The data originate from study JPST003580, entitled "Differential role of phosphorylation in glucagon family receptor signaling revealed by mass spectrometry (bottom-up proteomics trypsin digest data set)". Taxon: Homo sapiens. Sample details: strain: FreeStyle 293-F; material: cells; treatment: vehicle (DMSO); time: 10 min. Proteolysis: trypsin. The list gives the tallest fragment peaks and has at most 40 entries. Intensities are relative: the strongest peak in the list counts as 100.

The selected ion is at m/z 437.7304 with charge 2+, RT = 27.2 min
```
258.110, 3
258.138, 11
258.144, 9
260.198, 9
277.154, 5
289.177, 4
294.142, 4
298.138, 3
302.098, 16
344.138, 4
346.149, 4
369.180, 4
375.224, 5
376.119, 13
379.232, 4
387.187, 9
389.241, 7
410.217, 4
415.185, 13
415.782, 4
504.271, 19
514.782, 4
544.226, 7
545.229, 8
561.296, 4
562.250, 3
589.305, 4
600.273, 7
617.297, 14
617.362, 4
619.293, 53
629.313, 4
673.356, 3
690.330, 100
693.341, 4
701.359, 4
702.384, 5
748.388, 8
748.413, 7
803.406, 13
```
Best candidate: ALADDLEK 99%
Calculated mass: 873.4444 Da
Intensity explained: 56%
Bond coverage: 5 of 7
From protein: Protein SAAL1 (SAAL1, Q96ER3)
Protein positions: 458-465
Measured neutral mass: 873.446 Da
Order not fixed by the main ion series: L6-K8
Marked peaks: {"y6": 690.33, "y5": 619.29, "y4": 504.27, "internal ADD": 302.10, "internal LADD": 415.19, "y7": 803.41, "y2-H2O": 258.14, "y3": 389.24}